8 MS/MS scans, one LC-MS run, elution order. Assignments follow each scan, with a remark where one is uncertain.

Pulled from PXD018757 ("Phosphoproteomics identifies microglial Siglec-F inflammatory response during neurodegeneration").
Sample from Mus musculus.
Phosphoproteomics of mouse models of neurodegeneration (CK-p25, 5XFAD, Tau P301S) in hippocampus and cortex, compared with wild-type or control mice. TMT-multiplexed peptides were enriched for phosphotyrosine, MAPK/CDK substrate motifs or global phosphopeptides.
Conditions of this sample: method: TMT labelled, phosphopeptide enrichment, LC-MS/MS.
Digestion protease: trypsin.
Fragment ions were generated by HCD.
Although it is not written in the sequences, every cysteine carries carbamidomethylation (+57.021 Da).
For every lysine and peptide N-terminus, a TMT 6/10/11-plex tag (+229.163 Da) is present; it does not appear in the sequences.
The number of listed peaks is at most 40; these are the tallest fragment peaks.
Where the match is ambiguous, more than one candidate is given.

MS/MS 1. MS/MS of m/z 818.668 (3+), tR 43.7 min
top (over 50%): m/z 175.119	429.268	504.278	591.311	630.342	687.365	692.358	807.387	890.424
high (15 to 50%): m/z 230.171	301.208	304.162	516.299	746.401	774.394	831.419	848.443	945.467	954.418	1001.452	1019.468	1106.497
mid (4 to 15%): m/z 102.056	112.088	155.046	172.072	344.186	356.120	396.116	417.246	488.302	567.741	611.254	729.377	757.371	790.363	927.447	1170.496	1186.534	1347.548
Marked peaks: 175.119 y1 +R | 304.162 y2 +E | 417.246 y3 +L | 504.278 y4 +S | 591.311 y5 +S | 692.358 y6 +T | 807.387 y7 +D | 954.418 y8 +M(ox) | 1170.496 y10 +SE | 301.208 b1 +A | 429.268 b2 +Q | 516.299 b3 +S | 630.342 b4 +N | 687.365 b5 +G | 774.394 b6 +S | 831.419 b7 +G | 945.467 b8 +N | 790.363 y7-NH3 | 890.424 y8-CH4SO | 1019.468 y9-CH4SO | 1106.497 y10-CH4SO | 757.371 b6-NH3 | 927.447 b8-H2O | 1186.534 b11-H3PO4 | 488.302 a3 | 746.401 a6 | 172.072 internal NG | 102.056 imm E | 112.088 imm R-NH3 | 230.171 whole tag
ID: AQSNGSGNGS(ph)DSEM(ox)DTSSLER
Assignment confidence: leaning
Next best: AQSNGSGNGSDS(ph)EM(ox)DTSSLER (doubtful)
Source protein: Rho GTPase-activating protein 35 (Arhgap35, Q91YM2)
Protein positions: 1125-1145
Species: Mus musculus

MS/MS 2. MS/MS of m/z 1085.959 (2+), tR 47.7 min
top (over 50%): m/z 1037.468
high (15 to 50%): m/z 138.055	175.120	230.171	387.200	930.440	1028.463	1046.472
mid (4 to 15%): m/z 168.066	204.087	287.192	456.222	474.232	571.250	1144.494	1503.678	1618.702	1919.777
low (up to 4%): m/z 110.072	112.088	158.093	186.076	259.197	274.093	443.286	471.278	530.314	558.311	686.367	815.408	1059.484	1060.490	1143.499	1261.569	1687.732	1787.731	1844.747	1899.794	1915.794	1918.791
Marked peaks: 175.120 y1 +R | 387.200 y3 +PD | 287.192 b1 +G | 471.278 b3 +PS | 558.311 b4 +S | 686.367 b5 +Q | 815.408 b6 +E | 930.440 b7 +D | 1059.484 b8 +E | 158.093 y1-NH3 | 456.222 y4-H3PO4 | 571.250 y5-H3PO4 | 1143.499 y11-H3PO4 | 259.197 a1 | 443.286 a3 | 530.314 a4 | 112.088 imm R-NH3 | 230.171 whole tag
ID: GPSSQEDESGGLEDS(ph)PDR
Assignment confidence: fairly confident
Next best: GPSSQEDES(ph)GGLEDSPDR (doubtful)
Elemental formula: C80[13C]4H133N23[15N]O41P
Matched intensity: 41%
Source protein: Band 4.1-like protein 1 (Epb41l1, Q9Z2H5)
Protein positions: 663-680
Species: Mus musculus

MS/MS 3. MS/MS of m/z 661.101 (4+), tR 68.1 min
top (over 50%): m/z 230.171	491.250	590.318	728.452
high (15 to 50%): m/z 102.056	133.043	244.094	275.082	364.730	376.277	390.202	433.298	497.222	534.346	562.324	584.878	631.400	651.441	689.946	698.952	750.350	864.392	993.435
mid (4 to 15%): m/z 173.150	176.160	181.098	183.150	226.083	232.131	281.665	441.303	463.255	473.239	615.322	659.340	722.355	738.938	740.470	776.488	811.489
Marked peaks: 376.277 y1 +K | 433.298 y2 +G | 534.346 y3 +T | 631.400 y4 +P | 728.452 y5 +P | 364.730 y5^2+ | 738.938 y9^2+ | 390.202 b1 +C | 491.250 b2 +T | 590.318 b3 +V | 750.350 b4 +C | 864.392 b5 +N | 993.435 b6 +E | 811.489 y6-H3PO4 | 584.878 y7-H3PO4^2+ | 689.946 y9-H3PO4^2+ | 740.470 y10-H3PO4^2+ | 473.239 b2-H2O | 463.255 a2 | 562.324 a3 | 722.355 a4 | 226.083 internal NE-H2O | 244.094 internal NE | 275.082 internal CN | 102.056 imm E | 133.043 imm C(cam) | 230.171 whole tag
ID: CTVCNEATPIKT(ph)PPTGK
Assignment confidence: confident
Elemental formula: C102[13C]12H193N25[15N]3O36PS2
Matched intensity: 80%
Source protein: Type 2 phosphatidylinositol 4,5-bisphosphate 4-phosphatase (Pip4p2, Q9CZX7)
Protein positions: 78-94
Species: Mus musculus

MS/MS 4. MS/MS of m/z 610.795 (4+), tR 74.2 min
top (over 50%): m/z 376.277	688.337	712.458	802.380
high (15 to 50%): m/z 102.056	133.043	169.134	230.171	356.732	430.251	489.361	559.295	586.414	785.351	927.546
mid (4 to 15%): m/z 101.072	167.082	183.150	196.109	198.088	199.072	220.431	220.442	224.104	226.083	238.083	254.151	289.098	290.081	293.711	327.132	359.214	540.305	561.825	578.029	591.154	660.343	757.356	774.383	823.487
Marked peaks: 376.277 y1 +K | 489.361 y2 +L | 586.414 y3 +P | 293.711 y3^2+ | 359.214 b1 +E | 430.251 b2 +A | 559.295 b3 +E | 688.337 b4 +E | 802.380 b5 +N | 712.458 y5-H3PO4 | 356.732 y5-H3PO4^2+ | 927.546 y7-H3PO4 | 785.351 b5-NH3 | 660.343 a4 | 774.383 a5 | 254.151 internal PVG | 289.098 internal GAC | 290.081 internal CE | 101.072 imm Q | 102.056 imm E | 133.043 imm C(cam) | 230.171 whole tag
ID: EAEENPVGACESQGS(ph)PLK
Assignment confidence: confident
Elemental formula: C93[13C]8H165N24[15N]2O39PS
Matched intensity: 79%
Source protein: SH3 and PX domain-containing protein 2A (Sh3pxd2a, O89032)
Protein positions: 532-549
Species: Mus musculus

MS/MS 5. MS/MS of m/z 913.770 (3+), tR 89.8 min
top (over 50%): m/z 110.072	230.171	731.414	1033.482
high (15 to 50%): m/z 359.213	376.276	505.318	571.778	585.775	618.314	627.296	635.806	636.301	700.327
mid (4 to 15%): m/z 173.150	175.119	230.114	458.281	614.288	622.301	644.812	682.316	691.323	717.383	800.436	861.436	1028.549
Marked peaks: 376.276 y1 +K | 505.318 y2 +E | 731.414 y4 +PE | 614.288 y8^2+ | 359.213 b1 +E | 458.281 b2 +V | 618.314 b3 +C | 717.383 b4 +V | 861.436 b6 +SG | 1033.482 b8 +GD | 585.775 b9^2+ +H | 636.301 b10^2+ +T | 700.327 b11^2+ +Q | 800.436 y5-H3PO4 | 1028.549 y7-H3PO4 | 627.296 b10-H2O^2+ | 691.323 b11-H2O^2+ | 230.114 internal TQ | 110.072 imm H | 230.171 whole tag
ID: EVCVSGGDHTQLTDLS(ph)PEEK
Assignment confidence: confident
Elemental formula: C106[13C]8H186N27[15N]2O44PS
Matched intensity: 88%
Source protein: A-kinase anchor protein 12 (Akap12, Q9WTQ5)
Protein positions: 452-471
Species: Mus musculus

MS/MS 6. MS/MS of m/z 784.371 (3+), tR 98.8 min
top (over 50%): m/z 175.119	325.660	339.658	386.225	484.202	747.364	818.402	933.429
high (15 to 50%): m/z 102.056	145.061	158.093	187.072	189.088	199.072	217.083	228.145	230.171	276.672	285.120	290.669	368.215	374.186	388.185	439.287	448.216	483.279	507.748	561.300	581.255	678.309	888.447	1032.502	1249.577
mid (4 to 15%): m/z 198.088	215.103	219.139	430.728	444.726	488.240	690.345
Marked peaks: 175.119 y1 +R | 448.216 y4 +GSE | 561.300 y5 +L | 690.345 y6 +E | 747.364 y7 +G | 374.186 y7^2+ | 818.402 y8 +A | 933.429 y9 +D | 484.202 b2 +SS(ph) | 581.255 b3 +P | 678.309 b4 +P | 888.447 b6 +PL | 1032.502 b8 +SG | 158.093 y1-NH3 | 507.748 y10-H2O^2+ | 386.225 b2-H3PO4 | 483.279 b3-H3PO4 | 145.061 internal SG | 187.072 internal DA | 189.088 internal SE-CO | 199.072 internal SE-H2O | 215.103 internal VD | 217.083 internal SE | 102.056 imm E | 230.171 whole tag
ID: SS(ph)PPPLSGASEVDAGELGSER
Assignment confidence: fairly confident
Next best: S(ph)SPPPLSGASEVDAGELGSER (doubtful)
Elemental formula: C92[13C]4H157N25[15N]O40P
Matched intensity: 68%
Source protein: Protein C-mannosyl-transferase DPY19L1 (Dpy19l1, A6X919)
Protein positions: 22-42
Species: Mus musculus

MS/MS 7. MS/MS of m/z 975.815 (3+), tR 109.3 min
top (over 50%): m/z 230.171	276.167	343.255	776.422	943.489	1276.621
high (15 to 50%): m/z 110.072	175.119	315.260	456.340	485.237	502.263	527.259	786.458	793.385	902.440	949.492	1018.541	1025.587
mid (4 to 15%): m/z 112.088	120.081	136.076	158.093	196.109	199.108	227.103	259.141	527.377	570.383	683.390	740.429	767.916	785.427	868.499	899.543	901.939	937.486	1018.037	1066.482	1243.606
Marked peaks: 175.119 y1 +R | 276.167 y2 +T | 502.263 y4 +PE | 793.385 y6 +YQ | 1066.482 y9 +SAD | 1276.621 y11 +PL | 901.939 y16^2+ | 343.255 b1 +L | 456.340 b2 +I | 570.383 b3 +N | 786.458 b5 +SE | 899.543 b6 +L | 158.093 y1-NH3 | 259.141 y2-NH3 | 485.237 y4-NH3 | 1025.587 b8-H3PO4 | 683.390 b11-H3PO4^2+ | 776.422 b13-H3PO4^2+ | 1018.037 b18-H3PO4^2+ | 315.260 a1 | 199.108 internal PE-CO | 227.103 internal PE | 527.259 internal PSRAD | 112.088 imm R-NH3 | 136.076 imm Y | 230.171 whole tag | 902.440 y16^2+ M+1
ID: LINSELGS(ph)PSRADPLSADYQPETR
Assignment confidence: confident
Elemental formula: C119[13C]4H199N33[15N]O46P
Matched intensity: 74%
Source protein: Heparan-alpha-glucosaminide N-acetyltransferase (Hgsnat, Q3UDW8)
Protein positions: 231-254
Species: Mus musculus

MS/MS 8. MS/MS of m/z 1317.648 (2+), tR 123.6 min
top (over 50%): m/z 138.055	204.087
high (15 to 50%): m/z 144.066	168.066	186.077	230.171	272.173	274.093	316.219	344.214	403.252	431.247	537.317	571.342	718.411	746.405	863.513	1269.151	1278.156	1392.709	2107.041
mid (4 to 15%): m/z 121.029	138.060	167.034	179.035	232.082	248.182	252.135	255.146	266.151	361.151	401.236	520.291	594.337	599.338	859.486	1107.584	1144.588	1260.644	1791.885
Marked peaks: 272.173 y2 +PR | 537.317 y5 +PPA | 594.337 y6 +G | 863.513 y9 +VGL | 1107.584 y11 +ED | 1392.709 y14 +LGD | 344.214 b1 +N | 431.247 b2 +S | 599.338 b4 +PA | 746.405 b5 +F | 859.486 b6 +L | 255.146 y2-NH3 | 520.291 y5-NH3 | 1144.588 b9-H3PO4 | 316.219 a1 | 403.252 a2 | 571.342 a4 | 718.411 a5 | 252.135 internal GPP | 266.151 internal PPA | 230.171 whole tag
ID: NSPAFLS(ph)TDLGDEDVGLGPPAPR
Assignment confidence: tentative
Next best: NSPAFLST(ph)DLGDEDVGLGPPAPR (doubtful)
Source protein: SH3 and multiple ankyrin repeat domains protein 2 (Shank2, Q80Z38)
Protein positions: 723-745
Species: Mus musculus